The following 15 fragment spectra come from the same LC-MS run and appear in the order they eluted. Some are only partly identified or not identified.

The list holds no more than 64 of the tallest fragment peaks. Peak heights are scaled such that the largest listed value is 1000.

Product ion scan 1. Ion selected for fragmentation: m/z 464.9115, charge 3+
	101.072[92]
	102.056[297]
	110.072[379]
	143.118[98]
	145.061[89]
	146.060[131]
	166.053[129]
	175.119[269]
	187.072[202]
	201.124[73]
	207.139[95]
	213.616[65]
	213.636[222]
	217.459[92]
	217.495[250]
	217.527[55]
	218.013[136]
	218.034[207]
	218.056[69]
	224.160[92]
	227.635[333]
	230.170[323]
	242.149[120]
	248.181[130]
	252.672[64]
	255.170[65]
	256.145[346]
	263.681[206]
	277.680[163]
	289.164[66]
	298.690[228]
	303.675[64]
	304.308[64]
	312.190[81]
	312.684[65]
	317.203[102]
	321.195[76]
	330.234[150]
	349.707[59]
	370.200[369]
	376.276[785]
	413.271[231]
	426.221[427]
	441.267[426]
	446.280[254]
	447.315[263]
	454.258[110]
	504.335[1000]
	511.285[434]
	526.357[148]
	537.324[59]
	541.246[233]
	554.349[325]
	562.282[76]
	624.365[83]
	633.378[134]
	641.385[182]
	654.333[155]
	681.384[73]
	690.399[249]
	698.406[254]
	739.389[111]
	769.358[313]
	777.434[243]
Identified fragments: 175.119 [y1], 289.164 [y2], 426.221 [y3], 213.616 [y3^2+], 541.246 [y4], 654.333 [y5], 769.358 [y6], 317.203 [b1], 454.258 [b2], 227.635 [b2^2+], 511.285 [b3], 256.145 [b3^2+], 624.365 [b4], 312.684 [b4^2+], 739.389 [b5], 370.200 [b5^2+], 110.072 [Imm-H], 230.170 [whole tag]
Peptide: (tmt)-SHGIDLDHNR (firm, 99%)
Mods: a TMT 6/10/11-plex tag on the N-terminus
Formula: C55[13C]4H94N19[15N]O19
Precursor mass error: +1.3 ppm
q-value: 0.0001

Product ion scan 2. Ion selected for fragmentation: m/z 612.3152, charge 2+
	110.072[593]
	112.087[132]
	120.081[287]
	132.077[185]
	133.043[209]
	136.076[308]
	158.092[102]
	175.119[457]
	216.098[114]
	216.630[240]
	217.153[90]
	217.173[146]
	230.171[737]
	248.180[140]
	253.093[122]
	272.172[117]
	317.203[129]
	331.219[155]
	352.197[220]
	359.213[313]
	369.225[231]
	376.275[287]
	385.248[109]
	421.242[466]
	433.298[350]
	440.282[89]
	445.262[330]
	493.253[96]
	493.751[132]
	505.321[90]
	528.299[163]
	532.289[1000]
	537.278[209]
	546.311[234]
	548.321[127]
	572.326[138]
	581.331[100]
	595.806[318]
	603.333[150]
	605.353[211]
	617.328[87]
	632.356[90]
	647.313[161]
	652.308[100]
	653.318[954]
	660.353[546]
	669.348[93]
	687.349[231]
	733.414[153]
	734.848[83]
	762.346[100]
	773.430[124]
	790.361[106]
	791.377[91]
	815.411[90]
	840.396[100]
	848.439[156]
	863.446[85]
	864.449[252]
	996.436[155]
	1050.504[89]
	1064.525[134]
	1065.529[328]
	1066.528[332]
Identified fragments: 175.119 [y1], 537.278 [y4], 652.308 [y5], 572.326 [b3], 687.349 [b4], 815.411 [b5], 158.092 [y1-NH3], 669.348 [b4-H2O], 112.087 [Imm-R-NH3], 120.081 [Imm-F], 230.171 [whole tag]
Peptide: (tmt)-NLDDQFSR (good, 90%)
Mods: a TMT 6/10/11-plex tag on the N-terminus
Formula: C49[13C]4H83N14[15N]O18
Precursor mass error: +1.1 ppm
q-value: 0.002
Source protein: Raftlin lipid raft linker 1 (Rftn1, A0ABK0M184)
Species: Rattus norvegicus
Apparently also in the isolation window: (tmt)-ARPATDSFDDYPPR [z=3] - 272.172 [y2], 369.225 [y3], 532.289 [y4], 647.313 [y5], 762.346 [y6]

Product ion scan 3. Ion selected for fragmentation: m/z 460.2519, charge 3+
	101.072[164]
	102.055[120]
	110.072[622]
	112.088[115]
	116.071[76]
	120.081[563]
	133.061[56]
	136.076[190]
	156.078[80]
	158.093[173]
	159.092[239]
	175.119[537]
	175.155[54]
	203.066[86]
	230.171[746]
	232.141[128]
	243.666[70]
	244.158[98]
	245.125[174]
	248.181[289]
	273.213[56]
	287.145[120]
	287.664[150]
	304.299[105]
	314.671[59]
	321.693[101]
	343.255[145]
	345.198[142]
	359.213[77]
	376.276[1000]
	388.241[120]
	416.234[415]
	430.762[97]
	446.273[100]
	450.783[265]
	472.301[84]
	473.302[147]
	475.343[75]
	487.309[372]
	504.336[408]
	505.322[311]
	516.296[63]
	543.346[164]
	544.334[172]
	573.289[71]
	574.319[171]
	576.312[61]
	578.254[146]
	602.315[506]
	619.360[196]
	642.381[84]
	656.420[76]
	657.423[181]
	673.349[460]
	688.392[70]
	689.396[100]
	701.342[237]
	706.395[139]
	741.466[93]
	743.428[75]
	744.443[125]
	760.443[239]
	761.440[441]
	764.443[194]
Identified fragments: 376.276 [y1], 504.336 [y2], 619.360 [y3], 706.395 [y4], 345.198 [b1], 416.234 [b2], 602.315 [b3], 673.349 [b4], 487.309 [y2-NH3], 244.158 [y2-NH3^2+], 388.241 [a2], 574.319 [a3], 101.072 [Imm-Q], 159.092 [Imm-W], 230.171 [whole tag]
Peptide: (tmt)-DAWASDQK(tmt) (firm, 99%)
Mods: a TMT 6/10/11-plex tag on the N-terminus and a TMT 6/10/11-plex tag on K8
Formula: C55[13C]8H97N13[15N]2O19
Precursor mass error: +3.2 ppm
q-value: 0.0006

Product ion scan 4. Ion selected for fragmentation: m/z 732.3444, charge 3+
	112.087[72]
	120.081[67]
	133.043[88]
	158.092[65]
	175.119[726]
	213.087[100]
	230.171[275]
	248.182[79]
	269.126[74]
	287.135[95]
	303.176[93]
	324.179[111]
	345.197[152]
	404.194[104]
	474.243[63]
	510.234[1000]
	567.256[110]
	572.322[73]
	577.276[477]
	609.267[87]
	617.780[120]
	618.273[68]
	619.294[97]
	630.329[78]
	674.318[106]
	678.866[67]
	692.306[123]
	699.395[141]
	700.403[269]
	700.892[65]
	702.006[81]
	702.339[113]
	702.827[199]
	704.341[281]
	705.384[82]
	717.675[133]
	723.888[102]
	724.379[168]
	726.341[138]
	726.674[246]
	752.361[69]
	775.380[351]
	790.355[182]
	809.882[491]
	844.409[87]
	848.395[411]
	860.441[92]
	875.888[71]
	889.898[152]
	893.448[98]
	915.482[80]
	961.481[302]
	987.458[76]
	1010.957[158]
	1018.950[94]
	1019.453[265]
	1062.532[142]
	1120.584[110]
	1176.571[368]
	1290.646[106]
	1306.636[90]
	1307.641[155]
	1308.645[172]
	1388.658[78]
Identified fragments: 175.119 [y1], 577.276 [y4], 692.306 [y5], 848.395 [y7], 961.481 [y8], 1062.532 [y9], 1176.571 [y10], 1388.658 [y12], 324.179 [b3^2+], 404.194 [b4^2+], 1019.453 [b6], 510.234 [b6^2+], 567.256 [b7^2+], 617.780 [b8^2+], 674.318 [b9^2+], 702.827 [b10^2+], 752.361 [b11^2+], 809.882 [b12^2+], 889.898 [b13^2+], 1010.957 [b15^2+], 158.092 [y1-NH3], 287.135 [y2-NH3], 630.329 [b3-NH3], 790.355 [b4-NH3], 609.267 [b8-NH3^2+], 726.341 [parent-H2O^3+], 726.674 [parent-NH3^3+], 213.087 [internal PD], 112.087 [Imm-R-NH3], 133.043 [Imm-C(cam)], 230.171 [whole tag]
Peptide: (tmt)-TC(cam)RC(cam)PDNTLGVDC(cam)IER (firm, 99%)
Mods: a TMT 6/10/11-plex tag on the N-terminus, carbamidomethylation on C2, carbamidomethylation on C4 and carbamidomethylation on C13
Formula: C84[13C]4H148N27[15N]O31S3
Precursor mass error: -0.8 ppm
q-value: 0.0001

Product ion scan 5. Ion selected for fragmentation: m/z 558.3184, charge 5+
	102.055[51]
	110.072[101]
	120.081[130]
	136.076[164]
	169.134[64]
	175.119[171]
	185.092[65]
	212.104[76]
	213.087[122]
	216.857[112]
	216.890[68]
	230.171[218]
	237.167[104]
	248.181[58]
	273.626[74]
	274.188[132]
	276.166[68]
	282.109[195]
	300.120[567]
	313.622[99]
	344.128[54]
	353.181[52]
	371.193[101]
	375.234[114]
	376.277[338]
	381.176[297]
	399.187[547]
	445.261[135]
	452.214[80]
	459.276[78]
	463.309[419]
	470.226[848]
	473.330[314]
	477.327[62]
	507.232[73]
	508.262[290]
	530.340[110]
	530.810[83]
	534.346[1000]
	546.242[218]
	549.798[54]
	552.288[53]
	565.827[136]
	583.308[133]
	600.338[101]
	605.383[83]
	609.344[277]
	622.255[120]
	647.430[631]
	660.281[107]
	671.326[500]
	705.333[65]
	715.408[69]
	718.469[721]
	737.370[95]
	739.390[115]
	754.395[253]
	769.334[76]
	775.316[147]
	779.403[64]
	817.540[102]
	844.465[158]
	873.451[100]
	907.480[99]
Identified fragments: 376.277 [y1], 473.330 [y2], 237.167 [y2^2+], 565.827 [b6^2+], 609.344 [b7^2+], 779.403 [b10^2+], 739.390 [b14^3+], 600.338 [b7-H2O^2+], 102.055 [Imm-E], 230.171 [whole tag]
Peptide: (tmt)-K(tmt)LDEDASPNEEK(tmt)GDVPK(tmt) (good, 90%)
Mods: a TMT 6/10/11-plex tag on the N-terminus, a TMT 6/10/11-plex tag on K1, a TMT 6/10/11-plex tag on K12 and a TMT 6/10/11-plex tag on K17
Formula: C110[13C]16H207N25[15N]4O40
Precursor mass error: +3.0 ppm
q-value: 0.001
Source protein: Kinesin light chain (Klc2, A0A8I5Y868)
Species: Rattus norvegicus

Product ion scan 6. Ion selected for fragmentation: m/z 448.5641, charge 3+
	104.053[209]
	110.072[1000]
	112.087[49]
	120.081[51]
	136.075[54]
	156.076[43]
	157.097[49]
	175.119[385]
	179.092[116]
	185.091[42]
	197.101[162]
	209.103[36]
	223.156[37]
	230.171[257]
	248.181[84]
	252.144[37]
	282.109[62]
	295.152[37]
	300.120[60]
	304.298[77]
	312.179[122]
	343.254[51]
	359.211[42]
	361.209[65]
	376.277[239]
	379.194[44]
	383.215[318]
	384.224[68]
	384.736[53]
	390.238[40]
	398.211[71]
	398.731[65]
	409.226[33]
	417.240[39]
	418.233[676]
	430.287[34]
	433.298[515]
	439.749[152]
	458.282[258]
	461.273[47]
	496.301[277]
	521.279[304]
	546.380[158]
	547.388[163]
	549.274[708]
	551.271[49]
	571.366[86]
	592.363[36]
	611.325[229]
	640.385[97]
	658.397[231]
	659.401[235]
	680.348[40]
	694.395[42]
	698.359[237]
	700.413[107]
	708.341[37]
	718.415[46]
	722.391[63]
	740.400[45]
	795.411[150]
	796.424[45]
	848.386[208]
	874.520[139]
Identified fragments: 175.119 [y1], 312.179 [y2], 383.215 [y3], 496.301 [y4], 611.325 [y5], 698.359 [y6], 795.411 [y7], 398.211 [y7^2+], 361.209 [b1], 418.233 [b2], 549.274 [b3], 848.386 [b6], 295.152 [y2-NH3], 680.348 [y6-H2O], 390.238 [a2], 521.279 [a3], 157.097 [internal PS-CO], 185.091 [internal PS], 209.103 [internal AH], 282.109 [internal PSD-H2O], 300.120 [internal PSD], 104.053 [Imm-M], 110.072 [Imm-H], 112.087 [Imm-R-NH3], 230.171 [whole tag]
Peptide: (tmt)-MGMPSDLAHR (firm, 99%)
Mods: a TMT 6/10/11-plex tag on the N-terminus
Formula: C53[13C]4H95N16[15N]O16S2
Precursor mass error: +1.2 ppm
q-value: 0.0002
Source protein: Pyrroline-5-carboxylate reductase 3 (Pycr3, Q5PQJ6)
Species: Rattus norvegicus

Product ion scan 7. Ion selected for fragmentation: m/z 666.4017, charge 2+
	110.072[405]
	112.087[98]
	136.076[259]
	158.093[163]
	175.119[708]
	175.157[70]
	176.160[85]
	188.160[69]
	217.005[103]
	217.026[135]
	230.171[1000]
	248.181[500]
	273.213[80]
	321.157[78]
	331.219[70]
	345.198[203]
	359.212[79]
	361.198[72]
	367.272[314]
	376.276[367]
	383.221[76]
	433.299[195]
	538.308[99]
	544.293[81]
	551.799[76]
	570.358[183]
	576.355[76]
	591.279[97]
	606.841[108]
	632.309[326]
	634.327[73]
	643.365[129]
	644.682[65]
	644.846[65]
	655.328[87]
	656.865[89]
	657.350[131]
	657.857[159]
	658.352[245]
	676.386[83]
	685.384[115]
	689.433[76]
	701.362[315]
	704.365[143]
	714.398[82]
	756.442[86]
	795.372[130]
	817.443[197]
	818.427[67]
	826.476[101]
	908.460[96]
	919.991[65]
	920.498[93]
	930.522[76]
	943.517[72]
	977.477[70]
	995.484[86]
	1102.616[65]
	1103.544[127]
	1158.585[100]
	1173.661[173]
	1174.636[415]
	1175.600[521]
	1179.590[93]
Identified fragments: 376.276 [y1], 576.355 [y3], 689.433 [y4], 359.212 [b1], 544.293 [b3], 643.365 [b4], 756.442 [b5], 331.219 [a1], 230.171 [whole tag]
Peptide: (tmt)-ENAVLAEK(tmt) (good, 90%)
Mods: a TMT 6/10/11-plex tag on the N-terminus and a TMT 6/10/11-plex tag on K8
Formula: C53[13C]8H104N12[15N]2O18
Precursor mass error: +2.0 ppm
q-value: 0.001
Source protein: Sulfhydryl oxidase 1 (Qsox1, Q6IUU3)
Species: Rattus norvegicus
Apparently also in the isolation window: (tmt)-TEGDYLSYR [z=2] - 175.119 [y1], 632.309 [b4], 701.362 [y5], 795.372 [b5], 908.460 [b6], 995.484 [b7]

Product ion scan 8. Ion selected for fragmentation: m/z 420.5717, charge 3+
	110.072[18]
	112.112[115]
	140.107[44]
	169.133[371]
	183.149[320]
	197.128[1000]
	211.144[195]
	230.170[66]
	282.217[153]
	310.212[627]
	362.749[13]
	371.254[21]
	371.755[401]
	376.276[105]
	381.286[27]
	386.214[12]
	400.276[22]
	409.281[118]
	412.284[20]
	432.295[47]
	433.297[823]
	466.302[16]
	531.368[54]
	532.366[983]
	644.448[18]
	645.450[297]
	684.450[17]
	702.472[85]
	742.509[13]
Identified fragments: 386.214 [y3], 400.276 [b2], 230.170 [whole tag]
Peptide: (tmt)-VAMETINPR (good, 90%)
Mods: a TMT 6/10/11-plex tag on the N-terminus
Formula: C51[13C]4H95N14[15N]O16S
Precursor mass error: +2.1 ppm
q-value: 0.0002

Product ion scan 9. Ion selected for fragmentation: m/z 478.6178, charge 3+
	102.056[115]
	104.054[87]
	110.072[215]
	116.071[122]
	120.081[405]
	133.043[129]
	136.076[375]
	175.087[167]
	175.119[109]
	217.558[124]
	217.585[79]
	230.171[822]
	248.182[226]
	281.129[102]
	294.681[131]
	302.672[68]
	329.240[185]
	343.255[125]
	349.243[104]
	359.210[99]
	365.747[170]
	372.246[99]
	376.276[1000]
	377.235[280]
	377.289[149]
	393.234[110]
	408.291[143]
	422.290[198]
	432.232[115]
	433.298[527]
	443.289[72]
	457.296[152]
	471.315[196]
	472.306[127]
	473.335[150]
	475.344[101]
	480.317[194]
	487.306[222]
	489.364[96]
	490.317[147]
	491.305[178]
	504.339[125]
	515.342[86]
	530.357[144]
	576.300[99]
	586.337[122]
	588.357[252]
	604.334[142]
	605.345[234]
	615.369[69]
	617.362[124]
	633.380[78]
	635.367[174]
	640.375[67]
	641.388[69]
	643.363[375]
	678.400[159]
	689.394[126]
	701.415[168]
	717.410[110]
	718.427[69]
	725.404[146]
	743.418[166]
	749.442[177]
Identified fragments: 175.119 [y1], 302.672 [y5^2+], 359.210 [y6^2+], 329.240 [b1], 457.296 [b2], 604.334 [b3], 717.410 [b4], 586.337 [y5-H2O], 104.054 [Imm-M], 230.171 [whole tag]
Peptide: (tmt)-VQM(ox)LISTLQR (fair, 70%); something else (speculative, 30%)

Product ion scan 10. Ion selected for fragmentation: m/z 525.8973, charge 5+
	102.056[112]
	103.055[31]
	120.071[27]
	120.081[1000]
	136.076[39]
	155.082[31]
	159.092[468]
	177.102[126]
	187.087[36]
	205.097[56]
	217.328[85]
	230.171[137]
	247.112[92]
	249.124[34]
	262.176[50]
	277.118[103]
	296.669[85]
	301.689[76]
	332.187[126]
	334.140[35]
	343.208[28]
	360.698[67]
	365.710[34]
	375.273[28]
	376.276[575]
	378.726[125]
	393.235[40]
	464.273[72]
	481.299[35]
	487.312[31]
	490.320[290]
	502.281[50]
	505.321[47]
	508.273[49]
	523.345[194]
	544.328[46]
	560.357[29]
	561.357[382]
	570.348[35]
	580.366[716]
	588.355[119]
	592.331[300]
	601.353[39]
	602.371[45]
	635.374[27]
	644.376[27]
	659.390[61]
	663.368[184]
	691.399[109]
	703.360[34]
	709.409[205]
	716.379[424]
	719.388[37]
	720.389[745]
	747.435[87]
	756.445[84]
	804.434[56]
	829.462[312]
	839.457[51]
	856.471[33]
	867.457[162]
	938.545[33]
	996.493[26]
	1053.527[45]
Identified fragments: 376.276 [y1], 505.321 [y2], 602.371 [y3], 301.689 [y3^2+], 659.390 [y4], 756.445 [y5], 378.726 [y5^2+], 487.312 [b3], 588.355 [b4], 570.348 [b4-H2O], 938.545 [b8-H2O], 560.357 [a4], 102.056 [Imm-E], 230.171 [whole tag]
Peptide: (tmt)-TVGTPIASVPGSTNTGTVPGPEK(tmt) (good, 90%)
Mods: a TMT 6/10/11-plex tag on the N-terminus and a TMT 6/10/11-plex tag on K23
Formula: C109[13C]8H195N27[15N]2O38
Precursor mass error: +2.8 ppm
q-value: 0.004
Source protein: 26S proteasome non-ATPase regulatory subunit 1 (Psmd1, O88761)
Species: Rattus norvegicus

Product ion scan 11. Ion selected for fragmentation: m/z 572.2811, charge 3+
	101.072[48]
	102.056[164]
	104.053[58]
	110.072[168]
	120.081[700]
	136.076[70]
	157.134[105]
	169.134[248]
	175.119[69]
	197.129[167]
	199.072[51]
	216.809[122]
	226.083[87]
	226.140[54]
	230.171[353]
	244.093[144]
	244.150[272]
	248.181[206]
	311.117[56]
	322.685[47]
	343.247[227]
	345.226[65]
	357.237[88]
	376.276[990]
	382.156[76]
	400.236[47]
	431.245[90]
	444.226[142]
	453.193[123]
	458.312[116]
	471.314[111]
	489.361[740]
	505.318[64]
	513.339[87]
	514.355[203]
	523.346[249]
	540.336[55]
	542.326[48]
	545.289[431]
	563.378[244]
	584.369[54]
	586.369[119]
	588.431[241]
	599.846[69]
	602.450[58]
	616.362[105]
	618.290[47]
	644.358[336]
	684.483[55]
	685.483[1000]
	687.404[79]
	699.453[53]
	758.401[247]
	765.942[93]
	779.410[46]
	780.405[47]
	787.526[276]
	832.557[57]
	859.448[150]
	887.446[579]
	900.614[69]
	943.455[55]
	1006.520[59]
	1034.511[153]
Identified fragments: 175.119 [y1], 345.226 [y3], 458.312 [y4], 586.369 [y5], 699.453 [y6], 311.117 [b2], 382.156 [b3], 453.193 [b4], 101.072 [Imm-Q], 102.056 [Imm-E], 104.053 [Imm-M], 110.072 [Imm-H]
Peptide: (ac)-MHAAMSESELQLVAR (good, 90%)
Mods: acetylation on the N-terminus
Formula: C71H119N21O24S2
Precursor mass error: +2.1 ppm
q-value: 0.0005

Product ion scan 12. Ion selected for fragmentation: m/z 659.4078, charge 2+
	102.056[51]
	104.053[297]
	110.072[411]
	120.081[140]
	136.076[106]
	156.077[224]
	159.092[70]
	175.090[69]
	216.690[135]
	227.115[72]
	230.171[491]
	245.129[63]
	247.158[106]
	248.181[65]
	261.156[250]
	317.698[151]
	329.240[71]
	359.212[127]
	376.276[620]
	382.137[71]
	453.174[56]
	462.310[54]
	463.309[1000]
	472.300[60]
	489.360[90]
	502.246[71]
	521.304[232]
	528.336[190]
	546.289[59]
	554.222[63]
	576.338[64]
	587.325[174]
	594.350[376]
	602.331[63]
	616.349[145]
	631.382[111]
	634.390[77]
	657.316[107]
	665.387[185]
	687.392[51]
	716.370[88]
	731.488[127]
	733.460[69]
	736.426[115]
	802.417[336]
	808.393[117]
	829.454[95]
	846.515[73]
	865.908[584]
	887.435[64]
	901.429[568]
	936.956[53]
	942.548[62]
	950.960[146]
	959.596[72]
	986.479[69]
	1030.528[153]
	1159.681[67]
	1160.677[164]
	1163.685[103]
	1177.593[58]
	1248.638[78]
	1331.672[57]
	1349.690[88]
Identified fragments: 376.276 [y1], 489.360 [y2], 731.488 [y4], 846.515 [y5], 959.596 [y6], 359.212 [b1], 472.300 [b2], 587.325 [b3], 716.370 [b4], 829.454 [b5], 942.548 [b6], 102.056 [Imm-E], 230.171 [whole tag]
Peptide: (tmt)-ELDEIIK(tmt) (good, 85%); (tmt)-EIDELIK(tmt) (speculative, 5%); (tmt)-ELDELLK(tmt) (speculative, 5%)
The sequence fits with Ile and with Leu.
Mods: a TMT 6/10/11-plex tag on the N-terminus and a TMT 6/10/11-plex tag on K7
Formula: C54[13C]8H106N10[15N]2O18
Precursor mass error: +4.0 ppm

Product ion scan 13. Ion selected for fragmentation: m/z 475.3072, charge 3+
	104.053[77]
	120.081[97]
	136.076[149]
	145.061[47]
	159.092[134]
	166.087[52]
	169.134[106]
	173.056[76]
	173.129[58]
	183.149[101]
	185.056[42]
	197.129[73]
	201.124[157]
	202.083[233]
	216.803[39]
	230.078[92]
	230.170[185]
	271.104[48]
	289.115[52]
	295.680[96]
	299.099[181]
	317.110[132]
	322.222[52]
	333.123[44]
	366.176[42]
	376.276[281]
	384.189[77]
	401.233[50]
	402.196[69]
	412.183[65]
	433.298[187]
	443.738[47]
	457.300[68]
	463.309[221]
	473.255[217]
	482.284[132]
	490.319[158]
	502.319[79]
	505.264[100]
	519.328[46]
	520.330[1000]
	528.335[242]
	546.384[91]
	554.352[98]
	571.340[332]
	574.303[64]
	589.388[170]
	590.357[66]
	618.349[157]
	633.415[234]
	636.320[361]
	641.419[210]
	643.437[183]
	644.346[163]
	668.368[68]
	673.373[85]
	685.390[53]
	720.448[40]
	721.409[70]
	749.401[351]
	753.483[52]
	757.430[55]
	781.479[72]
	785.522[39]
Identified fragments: 376.276 [y1], 433.298 [y2], 546.384 [y3], 643.437 [y4], 322.222 [y4^2+], 401.233 [b2], 571.340 [b4], 781.479 [b6], 753.483 [a6], 230.170 [whole tag]
Peptide: (tmt)-GNLGPLPLGK(tmt) (good, 90%)
Mods: a TMT 6/10/11-plex tag on the N-terminus and a TMT 6/10/11-plex tag on K10
Formula: C60[13C]8H116N14[15N]2O16
Precursor mass error: +2.3 ppm
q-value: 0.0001
Source protein: Triple functional domain protein (Trio, F1M0Z1)
Species: Rattus norvegicus
Apparently also in the isolation window: (tmt)-EIGDLWGHLR [z=3] - 482.284 [y4], 644.346 [b4], 668.368 [y5], 757.430 [b5]

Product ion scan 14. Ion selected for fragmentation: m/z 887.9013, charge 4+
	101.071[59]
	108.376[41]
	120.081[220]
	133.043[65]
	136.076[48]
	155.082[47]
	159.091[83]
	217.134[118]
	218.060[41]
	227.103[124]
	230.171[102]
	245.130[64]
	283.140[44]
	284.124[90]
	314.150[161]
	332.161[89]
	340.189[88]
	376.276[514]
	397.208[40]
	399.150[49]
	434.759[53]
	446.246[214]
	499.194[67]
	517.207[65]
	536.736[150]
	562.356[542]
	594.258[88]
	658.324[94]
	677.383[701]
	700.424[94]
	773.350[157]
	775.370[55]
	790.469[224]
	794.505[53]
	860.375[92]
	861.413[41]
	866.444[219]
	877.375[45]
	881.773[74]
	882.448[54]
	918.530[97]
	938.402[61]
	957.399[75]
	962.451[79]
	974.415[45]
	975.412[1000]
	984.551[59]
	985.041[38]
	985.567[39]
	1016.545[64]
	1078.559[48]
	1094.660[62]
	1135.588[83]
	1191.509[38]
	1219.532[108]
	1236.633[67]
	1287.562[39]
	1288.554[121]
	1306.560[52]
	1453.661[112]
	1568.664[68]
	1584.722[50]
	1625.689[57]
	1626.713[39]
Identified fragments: 376.276 [y1], 562.356 [y2], 677.383 [y3], 790.469 [y4], 918.530 [y5], 1078.559 [y6], 1135.588 [y7], 1236.633 [y8], 1453.661 [y10], 1584.722 [y11], 962.451 [y14^2+], 446.246 [b2], 658.324 [b4], 773.350 [b5], 860.375 [b6], 975.412 [b7], 1219.532 [b9], 1306.560 [b10], 1568.664 [b12], 1625.689 [b13], 957.399 [b7-H2O], 1288.554 [b10-H2O], 155.082 [internal GP], 217.134 [internal PF-CO], 218.060 [internal GC(cam)], 227.103 [internal EP], 245.130 [internal PF], 284.124 [internal GPE], 314.150 [internal PFS-H2O], 332.161 [internal PFS], 340.189 [internal PEI], 397.208 [internal GPEI], 399.150 [internal DGPE], 517.207 [internal C(cam)QID], 594.258 [internal PFSFD], 101.071 [Imm-Q], 120.081 [Imm-F], 133.043 [Imm-C(cam)], 159.091 [Imm-W], 230.171 [whole tag]
Peptide: (tmt)-SEPDDSDPFSFDGPEIMGC(cam)TGC(cam)QIDWK(tmt) (firm, 99%)
Mods: a TMT 6/10/11-plex tag on the N-terminus, carbamidomethylation on C19, carbamidomethylation on C22 and a TMT 6/10/11-plex tag on K27
Formula: C147[13C]8H228N34[15N]2O53S3
Precursor mass error: +3.9 ppm
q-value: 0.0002

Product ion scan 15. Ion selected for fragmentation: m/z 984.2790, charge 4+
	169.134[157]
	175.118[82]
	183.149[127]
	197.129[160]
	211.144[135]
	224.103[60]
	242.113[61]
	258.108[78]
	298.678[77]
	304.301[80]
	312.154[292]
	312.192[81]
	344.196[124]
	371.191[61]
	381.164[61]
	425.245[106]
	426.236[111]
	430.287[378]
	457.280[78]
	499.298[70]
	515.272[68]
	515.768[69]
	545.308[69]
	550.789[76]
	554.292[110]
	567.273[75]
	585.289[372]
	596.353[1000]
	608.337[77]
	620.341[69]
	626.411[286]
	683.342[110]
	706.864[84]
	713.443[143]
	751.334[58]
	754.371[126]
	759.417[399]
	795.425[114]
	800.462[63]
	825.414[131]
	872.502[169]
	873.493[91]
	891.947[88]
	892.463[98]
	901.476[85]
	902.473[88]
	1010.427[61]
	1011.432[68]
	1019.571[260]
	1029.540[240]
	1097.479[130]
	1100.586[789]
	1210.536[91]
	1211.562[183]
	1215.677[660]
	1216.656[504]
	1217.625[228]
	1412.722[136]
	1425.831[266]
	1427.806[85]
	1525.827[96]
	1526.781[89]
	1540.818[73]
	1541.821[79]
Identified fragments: 175.118 [y1], 499.298 [y4], 596.353 [y5], 298.678 [y5^2+], 759.417 [y6], 872.502 [y7], 1019.571 [y8], 1215.677 [y10], 608.337 [y10^2+], 1425.831 [y12], 430.287 [b2], 626.411 [b4], 713.443 [b5], 800.462 [b6], 1029.540 [b8], 1100.586 [b9], 1412.722 [b13], 1525.827 [b14], 169.134 [internal VP-CO], 183.149 [internal PL-CO], 197.129 [internal VP], 211.144 [internal PL], 224.103 [internal PSG-H2O], 242.113 [internal PSG], 258.108 [internal QE], 312.192 [internal PLT], 344.196 [internal PVF], 371.191 [internal LQE], 426.236 [internal PSGAL], 457.280 [internal LPVF], 554.292 [internal PSGALQ], 585.289 [internal PLTSAD], 620.341 [internal PVFLY]
Peptide: (tmt)-TVPVSSNDAPSGALQEAAPLTSADPLPVFLYPPVQR (good, 90%)
Mods: a TMT 6/10/11-plex tag on the N-terminus
Formula: C175[13C]4H282N43[15N]O55
Precursor mass error: +3.6 ppm
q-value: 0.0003
Source protein: Pogo transposable element derived with ZNF domain (Pogz, A0ABK0LDR4)
Species: Rattus norvegicus

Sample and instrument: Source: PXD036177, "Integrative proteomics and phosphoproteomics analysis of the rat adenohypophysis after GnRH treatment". Species: Rattus norvegicus. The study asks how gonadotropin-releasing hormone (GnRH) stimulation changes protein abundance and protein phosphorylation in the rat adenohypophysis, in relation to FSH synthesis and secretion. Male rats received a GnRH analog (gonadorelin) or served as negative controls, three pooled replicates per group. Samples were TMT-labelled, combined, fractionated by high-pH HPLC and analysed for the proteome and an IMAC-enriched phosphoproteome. Sample conditions: material: adenohypophysis; multiplexed conditions: negative control and GnRH (gonadorelin) treated. Protease for the digest: trypsin. Mass spectrometer Q Exactive HF, fragmentation HCD.